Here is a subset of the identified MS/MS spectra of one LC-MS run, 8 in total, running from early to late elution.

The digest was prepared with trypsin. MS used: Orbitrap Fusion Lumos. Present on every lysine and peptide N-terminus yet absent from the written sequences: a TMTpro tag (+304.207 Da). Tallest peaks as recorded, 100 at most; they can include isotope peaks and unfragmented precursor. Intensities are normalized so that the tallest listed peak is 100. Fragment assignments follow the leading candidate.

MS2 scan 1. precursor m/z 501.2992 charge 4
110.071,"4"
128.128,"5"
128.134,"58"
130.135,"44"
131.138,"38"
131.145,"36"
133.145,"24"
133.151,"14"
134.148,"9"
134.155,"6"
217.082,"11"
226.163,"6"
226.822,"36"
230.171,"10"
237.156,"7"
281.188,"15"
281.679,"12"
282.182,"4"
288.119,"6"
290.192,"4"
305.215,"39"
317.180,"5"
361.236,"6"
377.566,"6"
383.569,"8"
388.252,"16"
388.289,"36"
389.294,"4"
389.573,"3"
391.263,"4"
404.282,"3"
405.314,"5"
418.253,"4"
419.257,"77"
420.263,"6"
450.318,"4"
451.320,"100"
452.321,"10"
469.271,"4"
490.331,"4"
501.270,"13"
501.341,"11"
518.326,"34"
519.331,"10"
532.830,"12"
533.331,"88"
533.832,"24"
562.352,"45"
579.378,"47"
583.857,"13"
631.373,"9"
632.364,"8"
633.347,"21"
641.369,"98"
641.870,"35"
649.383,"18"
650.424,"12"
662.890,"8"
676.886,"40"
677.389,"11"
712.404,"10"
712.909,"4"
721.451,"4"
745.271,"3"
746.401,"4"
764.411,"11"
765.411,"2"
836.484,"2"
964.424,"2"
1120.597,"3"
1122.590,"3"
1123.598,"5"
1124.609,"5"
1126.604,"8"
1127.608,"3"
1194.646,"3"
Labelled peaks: 451.32 [y(1) +K]; 226.16 [y(1)(2+)]; 579.38 [y(2) +Q]; 290.19 [y(2)(2+)]; 721.45 [y(4) +AA]; 836.48 [y(5) +D]; 469.27 [y(6)(2+) +T]; 419.26 [b(1) +N]; 518.33 [b(2) +V]; 633.35 [b(3) +D]; 533.33 [b(4)(2+) +K]; 583.86 [b(5)(2+) +T]; 641.37 [b(6)(2+) +D]; 676.89 [b(7)(2+) +A]; 712.40 [b(8)(2+) +A]; 562.35 [y(2)-17]; 281.68 [y(2)-17(2+)]; 632.36 [b(6)-18(2+)]; 391.26 [a(1)]; 490.33 [a(2)]; 217.08 [internal-TD]; 288.12 [internal-TDA]; 631.37 [internal-DKT-18]; 649.38 [internal-DKT]; 764.41 [internal-DKTD]; 305.22 [cleaved tag]; 128.13 [reporter]; 128.13 [reporter]; 130.14 [reporter]; 131.14 [reporter]; 131.15 [reporter]; 133.15 [reporter]; 133.15 [reporter]; 134.15 [reporter]; 134.16 [reporter]; 282.18 [y(2)-17(2+) iso1]; 420.26 [b(1) iso1]; 452.32 [y(1) iso1]; 519.33 [b(2) iso1]; 533.83 [b(4)(2+) iso1]; 641.87 [b(6)(2+) iso1]; 677.39 [b(7)(2+) iso1]; 712.91 [b(8)(2+) iso1]; 765.41 [internal-DKTD iso1]
Putative peptide: NVDKTDAAQK
Certainty: 0.99
Modified residues: only the fixed ones | Precursor mass error: +0.0 ppm | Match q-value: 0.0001

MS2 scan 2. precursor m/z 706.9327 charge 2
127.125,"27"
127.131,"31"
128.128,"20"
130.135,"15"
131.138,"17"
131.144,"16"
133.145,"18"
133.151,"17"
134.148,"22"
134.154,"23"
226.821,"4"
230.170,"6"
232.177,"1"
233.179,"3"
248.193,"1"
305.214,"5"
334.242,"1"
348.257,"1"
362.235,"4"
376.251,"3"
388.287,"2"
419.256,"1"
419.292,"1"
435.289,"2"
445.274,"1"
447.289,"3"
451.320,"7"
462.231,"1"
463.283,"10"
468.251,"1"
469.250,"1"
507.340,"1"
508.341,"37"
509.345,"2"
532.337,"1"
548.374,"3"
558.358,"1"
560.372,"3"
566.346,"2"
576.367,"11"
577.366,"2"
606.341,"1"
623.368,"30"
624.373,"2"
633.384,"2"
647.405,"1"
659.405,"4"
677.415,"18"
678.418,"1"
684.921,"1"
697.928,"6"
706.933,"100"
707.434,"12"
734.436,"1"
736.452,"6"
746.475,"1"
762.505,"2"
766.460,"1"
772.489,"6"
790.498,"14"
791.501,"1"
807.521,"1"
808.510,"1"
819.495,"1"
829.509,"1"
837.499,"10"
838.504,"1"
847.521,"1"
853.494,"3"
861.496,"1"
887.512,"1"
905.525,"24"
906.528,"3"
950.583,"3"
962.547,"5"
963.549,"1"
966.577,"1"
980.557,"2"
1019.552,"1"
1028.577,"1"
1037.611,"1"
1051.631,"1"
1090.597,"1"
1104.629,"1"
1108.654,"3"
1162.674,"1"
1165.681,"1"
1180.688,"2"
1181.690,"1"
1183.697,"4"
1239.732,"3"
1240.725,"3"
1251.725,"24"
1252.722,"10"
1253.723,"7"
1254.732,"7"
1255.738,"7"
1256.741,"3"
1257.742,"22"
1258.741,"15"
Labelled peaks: 451.32 [y(1) +K]; 566.35 [y(2) +D]; 766.46 [y(4) +SI]; 853.49 [y(5) +S]; 966.58 [y(6) +I]; 1037.61 [y(7) +A]; 376.25 [b(1) +A]; 447.29 [b(2) +A]; 560.37 [b(3) +I]; 647.41 [b(4) +S]; 734.44 [b(5) +S]; 847.52 [b(6) +I]; 962.55 [b(7) +D]; 829.51 [b(6)-18]; 348.26 [a(1)]; 419.29 [a(2)]; 697.93 [prec-18(2+)]; 706.93 [prec(2+)]; 305.21 [cleaved tag]; 127.13 [reporter]; 127.13 [reporter]; 128.13 [reporter]; 130.14 [reporter]; 131.14 [reporter]; 131.14 [reporter]; 133.15 [reporter]; 133.15 [reporter]; 134.15 [reporter]; 134.15 [reporter]; 707.43 [prec(2+) iso1]; 963.55 [b(7) iso1]
Putative peptide: AAISSIDK
Certainty: 0.90
Modified residues: only the fixed ones | Precursor mass error: -1.6 ppm | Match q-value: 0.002

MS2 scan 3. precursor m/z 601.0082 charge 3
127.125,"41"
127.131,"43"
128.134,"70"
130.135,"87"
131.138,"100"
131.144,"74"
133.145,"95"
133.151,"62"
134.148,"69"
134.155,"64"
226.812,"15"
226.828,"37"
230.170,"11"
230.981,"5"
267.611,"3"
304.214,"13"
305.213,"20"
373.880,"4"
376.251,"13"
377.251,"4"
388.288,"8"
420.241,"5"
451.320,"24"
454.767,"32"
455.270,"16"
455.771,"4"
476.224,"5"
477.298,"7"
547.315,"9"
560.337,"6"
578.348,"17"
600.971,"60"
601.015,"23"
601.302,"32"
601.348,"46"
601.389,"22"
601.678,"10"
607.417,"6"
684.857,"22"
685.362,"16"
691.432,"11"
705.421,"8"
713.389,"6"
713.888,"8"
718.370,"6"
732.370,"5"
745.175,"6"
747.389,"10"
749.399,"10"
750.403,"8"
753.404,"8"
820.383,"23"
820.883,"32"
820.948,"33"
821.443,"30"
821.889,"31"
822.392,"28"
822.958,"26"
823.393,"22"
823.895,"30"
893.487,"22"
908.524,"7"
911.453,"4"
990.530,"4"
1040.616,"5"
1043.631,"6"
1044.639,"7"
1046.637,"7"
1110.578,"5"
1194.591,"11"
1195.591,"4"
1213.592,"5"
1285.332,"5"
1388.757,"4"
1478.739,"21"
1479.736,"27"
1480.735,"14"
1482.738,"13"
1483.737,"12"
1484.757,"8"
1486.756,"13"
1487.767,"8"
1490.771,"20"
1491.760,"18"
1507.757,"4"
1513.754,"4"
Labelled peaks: 451.32 [y(1) +K]; 607.42 [y(2) +R]; 304.21 [y(2)(2+)]; 908.52 [y(4) +WD]; 454.77 [y(4)(2+)]; 1110.58 [y(6) +SD]; 713.39 [y(9)(2+) +TTI]; 376.25 [b(1) +A]; 477.30 [b(2) +T]; 578.35 [b(3) +T]; 691.43 [b(4) +I]; 893.49 [b(6) +SD]; 1194.59 [b(8) +WD]; 705.42 [y(3)-17]; 560.34 [b(3)-18]; 305.21 [cleaved tag]; 127.13 [reporter]; 127.13 [reporter]; 128.13 [reporter]; 130.14 [reporter]; 131.14 [reporter]; 131.14 [reporter]; 133.15 [reporter]; 133.15 [reporter]; 134.15 [reporter]; 134.16 [reporter]; 377.25 [b(1) iso1]; 455.27 [y(4)(2+) iso1]; 455.77 [y(4)(2+) iso2]; 713.89 [y(9)(2+) iso1]; 1195.59 [b(8) iso1]
Putative peptide: ATTISDWDRK
Certainty: 0.99
Modified residues: only the fixed ones | Precursor mass error: +0.0 ppm | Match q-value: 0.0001

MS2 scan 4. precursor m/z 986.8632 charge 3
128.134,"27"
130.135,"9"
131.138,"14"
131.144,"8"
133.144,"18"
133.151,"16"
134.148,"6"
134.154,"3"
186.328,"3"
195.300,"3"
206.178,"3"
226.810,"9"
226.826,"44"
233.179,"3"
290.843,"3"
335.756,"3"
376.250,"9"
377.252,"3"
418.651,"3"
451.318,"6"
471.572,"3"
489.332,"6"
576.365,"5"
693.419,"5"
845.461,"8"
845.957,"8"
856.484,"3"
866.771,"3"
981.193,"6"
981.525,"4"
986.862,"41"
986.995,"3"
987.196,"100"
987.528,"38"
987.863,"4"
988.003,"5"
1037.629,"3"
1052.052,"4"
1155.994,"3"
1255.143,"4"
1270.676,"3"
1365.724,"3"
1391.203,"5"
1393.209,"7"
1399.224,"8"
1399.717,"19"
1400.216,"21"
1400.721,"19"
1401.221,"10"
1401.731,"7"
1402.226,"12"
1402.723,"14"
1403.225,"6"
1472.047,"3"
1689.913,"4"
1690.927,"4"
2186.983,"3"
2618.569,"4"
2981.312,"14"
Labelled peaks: 451.32 [y(1) +K]; 693.42 [y(3) +NQ]; 856.48 [y(4) +Y]; 376.25 [b(1) +A]; 489.33 [b(2) +I]; 576.37 [b(3) +S]; 1689.91 [b(14)]; 845.46 [b(14)(2+)]; 1052.05 [b(18)(2+)]; 981.19 [prec-17(3+)]; 986.86 [prec(3+)]; 128.13 [reporter]; 130.14 [reporter]; 131.14 [reporter]; 131.14 [reporter]; 133.14 [reporter]; 133.15 [reporter]; 134.15 [reporter]; 134.15 [reporter]; 377.25 [b(1) iso1]; 845.96 [b(14)(2+) iso1]; 981.53 [prec-17(3+) iso1]; 987.20 [prec(3+) iso1]; 987.53 [prec(3+) iso2]; 987.86 [prec(3+) iso3]; 1690.93 [b(14) iso1]
Putative peptide: AISLSGEAQSGRIDAVNEYNQK
Certainty: 0.90
Modified residues: only the fixed ones | Precursor mass error: -0.9 ppm | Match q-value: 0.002

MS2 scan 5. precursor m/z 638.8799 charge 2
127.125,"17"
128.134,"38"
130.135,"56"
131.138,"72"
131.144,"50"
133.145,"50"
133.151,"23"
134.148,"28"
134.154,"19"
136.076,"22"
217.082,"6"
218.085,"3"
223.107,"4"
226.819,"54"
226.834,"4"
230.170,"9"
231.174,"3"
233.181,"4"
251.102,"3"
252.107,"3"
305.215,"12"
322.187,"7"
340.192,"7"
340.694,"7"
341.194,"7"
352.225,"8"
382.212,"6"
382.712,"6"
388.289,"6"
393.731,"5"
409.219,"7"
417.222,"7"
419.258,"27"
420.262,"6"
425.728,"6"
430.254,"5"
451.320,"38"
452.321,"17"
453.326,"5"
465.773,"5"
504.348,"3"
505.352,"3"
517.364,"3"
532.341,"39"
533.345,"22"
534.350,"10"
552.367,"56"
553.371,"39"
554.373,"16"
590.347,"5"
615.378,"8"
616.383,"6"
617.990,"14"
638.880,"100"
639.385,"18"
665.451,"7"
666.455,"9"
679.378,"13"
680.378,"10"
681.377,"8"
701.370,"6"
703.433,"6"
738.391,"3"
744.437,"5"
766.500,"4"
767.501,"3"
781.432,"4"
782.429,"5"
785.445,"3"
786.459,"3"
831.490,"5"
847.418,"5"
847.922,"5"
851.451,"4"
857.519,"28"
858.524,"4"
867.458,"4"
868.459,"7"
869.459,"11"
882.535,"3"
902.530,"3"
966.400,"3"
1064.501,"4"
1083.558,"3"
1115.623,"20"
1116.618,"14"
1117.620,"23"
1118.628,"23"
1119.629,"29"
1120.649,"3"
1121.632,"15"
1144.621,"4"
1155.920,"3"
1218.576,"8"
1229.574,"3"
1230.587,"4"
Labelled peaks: 744.44 [y(8)]; 857.52 [y(9) +L]; 590.35 [b(3) +DLG]; 703.43 [b(4) +L]; 831.49 [b(6) +AG]; 902.53 [b(7) +A]; 638.88 [prec(2+)]; 305.22 [cleaved tag]; 127.13 [reporter]; 128.13 [reporter]; 130.14 [reporter]; 131.14 [reporter]; 131.14 [reporter]; 133.15 [reporter]; 133.15 [reporter]; 134.15 [reporter]; 134.15 [reporter]; 639.39 [prec(2+) iso1]; 858.52 [y(9) iso1]
Putative peptide: DLGLAGASLR
Certainty: 0.90
Modified residues: only the fixed ones | Precursor mass error: -1.5 ppm | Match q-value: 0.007
Likely co-fragmented peptide: NLM[Oxidation]TSYDTLTK, 3+, precursor 637.68. Ions: 451.32 [y(1)]; 532.34 [b(2)]; 552.37 [y(2)]; 665.45 [y(3)]; 679.38 [b(3)]; 766.50 [y(4)]; 867.46 [b(5)]

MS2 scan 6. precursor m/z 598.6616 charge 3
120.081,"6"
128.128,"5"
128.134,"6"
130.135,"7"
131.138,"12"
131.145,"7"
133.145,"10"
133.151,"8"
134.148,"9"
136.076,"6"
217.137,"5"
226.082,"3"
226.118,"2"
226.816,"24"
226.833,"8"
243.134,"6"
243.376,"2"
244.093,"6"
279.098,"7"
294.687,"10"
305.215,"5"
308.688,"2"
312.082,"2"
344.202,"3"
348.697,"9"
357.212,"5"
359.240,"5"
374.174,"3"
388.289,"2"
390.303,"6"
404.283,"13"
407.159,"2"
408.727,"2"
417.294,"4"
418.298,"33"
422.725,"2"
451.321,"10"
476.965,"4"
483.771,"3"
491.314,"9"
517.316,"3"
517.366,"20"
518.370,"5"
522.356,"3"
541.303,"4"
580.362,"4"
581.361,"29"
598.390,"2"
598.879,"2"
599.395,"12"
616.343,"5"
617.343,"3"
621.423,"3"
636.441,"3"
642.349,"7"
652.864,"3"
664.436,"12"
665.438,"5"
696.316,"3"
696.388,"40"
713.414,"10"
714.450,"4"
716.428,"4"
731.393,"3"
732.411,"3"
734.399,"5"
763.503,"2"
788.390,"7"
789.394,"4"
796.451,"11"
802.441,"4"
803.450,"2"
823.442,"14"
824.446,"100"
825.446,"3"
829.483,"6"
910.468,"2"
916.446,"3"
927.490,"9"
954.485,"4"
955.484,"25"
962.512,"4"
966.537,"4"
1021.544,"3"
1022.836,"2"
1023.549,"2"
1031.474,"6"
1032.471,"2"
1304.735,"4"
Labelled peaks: 359.24 [y(3) +ALR]; 616.34 [y(5) +EQ]; 788.39 [y(7) +GD]; 916.45 [y(8) +Q]; 1031.47 [y(9) +D]; 404.28 [b(1) +V]; 517.37 [b(2) +L]; 664.44 [b(3) +F]; 763.50 [b(4) +V]; 636.44 [a(3)]; 120.08 [immonium F]; 305.22 [cleaved tag]; 128.13 [reporter]; 128.13 [reporter]; 130.14 [reporter]; 131.14 [reporter]; 131.15 [reporter]; 133.15 [reporter]; 133.15 [reporter]; 134.15 [reporter]; 518.37 [b(2) iso1]; 617.34 [y(5) iso1]; 665.44 [b(3) iso1]; 789.39 [y(7) iso1]; 1032.47 [y(9) iso1]
Putative peptide: VLFVDQGDEQALR
Certainty: 0.90
Modified residues: only the fixed ones | Precursor mass error: -0.8 ppm | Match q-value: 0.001

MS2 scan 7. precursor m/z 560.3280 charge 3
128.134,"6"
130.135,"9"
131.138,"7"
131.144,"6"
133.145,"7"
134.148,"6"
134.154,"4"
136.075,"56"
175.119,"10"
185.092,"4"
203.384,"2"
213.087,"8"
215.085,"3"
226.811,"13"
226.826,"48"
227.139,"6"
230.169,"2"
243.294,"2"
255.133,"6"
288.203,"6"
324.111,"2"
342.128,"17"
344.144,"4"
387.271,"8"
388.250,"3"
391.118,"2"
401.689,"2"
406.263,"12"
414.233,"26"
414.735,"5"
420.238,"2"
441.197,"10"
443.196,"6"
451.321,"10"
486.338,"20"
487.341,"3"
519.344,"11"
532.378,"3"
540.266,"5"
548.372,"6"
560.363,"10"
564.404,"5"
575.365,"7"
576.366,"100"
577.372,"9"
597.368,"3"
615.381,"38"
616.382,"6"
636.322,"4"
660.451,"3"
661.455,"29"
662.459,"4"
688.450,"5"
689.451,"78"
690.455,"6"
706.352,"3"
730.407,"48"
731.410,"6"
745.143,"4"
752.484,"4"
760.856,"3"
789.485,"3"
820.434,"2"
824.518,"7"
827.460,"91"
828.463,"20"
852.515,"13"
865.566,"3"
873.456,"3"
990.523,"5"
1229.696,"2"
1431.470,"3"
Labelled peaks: 175.12 [y(1) +R]; 288.20 [y(2) +L]; 387.27 [y(3) +V]; 486.34 [y(4) +V]; 615.38 [y(5) +E]; 730.41 [y(6) +D]; 827.46 [y(7) +P]; 414.23 [y(7)(2+)]; 990.52 [y(8) +Y]; 406.26 [b(1) +T]; 519.34 [b(2) +L]; 576.37 [b(3) +G]; 689.45 [b(4) +L]; 852.52 [b(5) +Y]; 597.37 [y(5)-18]; 548.37 [a(3)]; 661.46 [a(4)]; 824.52 [a(5)]; 185.09 [internal-PD-28]; 213.09 [internal-PD]; 342.13 [internal-PDE]; 344.14 [internal-DEV]; 441.20 [internal-PDEV]; 540.27 [internal-PDEVV]; 136.08 [immonium Y]; 128.13 [reporter]; 130.14 [reporter]; 131.14 [reporter]; 131.14 [reporter]; 133.15 [reporter]; 134.15 [reporter]; 134.15 [reporter]; 414.74 [y(7)(2+) iso1]; 487.34 [y(4) iso1]; 577.37 [b(3) iso1]; 616.38 [y(5) iso1]; 662.46 [a(4) iso1]; 690.46 [b(4) iso1]; 731.41 [y(6) iso1]; 828.46 [y(7) iso1]
Putative peptide: TLGLYPDEVVLR
Certainty: 0.99
Modified residues: only the fixed ones | Precursor mass error: -0.3 ppm | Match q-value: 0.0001

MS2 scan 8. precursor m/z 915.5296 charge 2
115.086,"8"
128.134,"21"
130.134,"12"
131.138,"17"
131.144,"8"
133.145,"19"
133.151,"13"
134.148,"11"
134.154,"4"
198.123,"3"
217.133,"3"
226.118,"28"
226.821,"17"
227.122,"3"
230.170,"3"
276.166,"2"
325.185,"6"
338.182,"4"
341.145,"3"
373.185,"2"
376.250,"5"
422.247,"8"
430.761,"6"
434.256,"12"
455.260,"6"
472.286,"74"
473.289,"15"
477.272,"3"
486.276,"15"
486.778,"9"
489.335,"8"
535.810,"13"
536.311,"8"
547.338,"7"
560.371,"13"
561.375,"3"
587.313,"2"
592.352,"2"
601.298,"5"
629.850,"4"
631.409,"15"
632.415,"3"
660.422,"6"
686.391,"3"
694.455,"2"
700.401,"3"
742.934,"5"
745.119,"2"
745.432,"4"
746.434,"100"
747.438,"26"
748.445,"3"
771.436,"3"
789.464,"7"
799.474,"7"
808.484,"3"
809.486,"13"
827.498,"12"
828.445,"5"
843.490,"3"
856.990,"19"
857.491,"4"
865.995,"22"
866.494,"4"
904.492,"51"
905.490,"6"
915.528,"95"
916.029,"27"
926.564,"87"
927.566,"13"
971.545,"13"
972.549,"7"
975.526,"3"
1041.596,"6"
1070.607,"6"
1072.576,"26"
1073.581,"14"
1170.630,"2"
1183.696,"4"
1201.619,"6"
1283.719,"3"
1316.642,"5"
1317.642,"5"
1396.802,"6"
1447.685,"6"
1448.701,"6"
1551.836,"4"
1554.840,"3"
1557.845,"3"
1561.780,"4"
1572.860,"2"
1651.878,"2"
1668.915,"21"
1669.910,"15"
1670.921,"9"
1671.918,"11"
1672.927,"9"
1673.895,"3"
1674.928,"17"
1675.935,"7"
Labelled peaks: 926.56 [y(8)]; 1041.60 [y(9) +D]; 1170.63 [y(10) +E]; 1283.72 [y(11) +L]; 1396.80 [y(12) +L]; 434.26 [b(1) +E]; 547.34 [b(2) +L]; 660.42 [b(3) +L]; 789.46 [b(4) +E]; 904.49 [b(5) +D]; 629.85 [b(8)(2+) +PTR]; 686.39 [b(9)(2+) +L]; 742.93 [b(10)(2+) +L]; 799.47 [b(11)(2+) +L]; 856.99 [b(12)(2+) +D]; 915.53 [prec(2+)]; 694.46 [internal-PTRLLL]; 128.13 [reporter]; 130.13 [reporter]; 131.14 [reporter]; 131.14 [reporter]; 133.15 [reporter]; 133.15 [reporter]; 134.15 [reporter]; 134.15 [reporter]; 857.49 [b(12)(2+) iso1]; 905.49 [b(5) iso1]; 916.03 [prec(2+) iso1]; 927.57 [y(8) iso1]
Putative peptide: ELLEDPTRLLLDV
Certainty: 0.99
Modified residues: only the fixed ones | Precursor mass error: -1.3 ppm | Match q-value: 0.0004
Likely co-fragmented peptide: ALAADPQVLLMDEPFGALDPVTR, 3+, precursor 915.16. Ions: 276.17 [y(2)]; 472.29 [y(4)]; 489.34 [b(2)]; 560.37 [b(3)]; 587.31 [y(5)]; 631.41 [b(4)]; 700.40 [y(6)]; 746.43 [b(5)]; 771.44 [y(7)]; 843.49 [b(6)]; 971.55 [b(7)]; 975.53 [y(9)]; 1070.61 [b(8)]; 1072.58 [y(10)]; 1183.70 [b(9)]; 1201.62 [y(11)]; 1316.64 [y(12)]; 1447.69 [y(13)]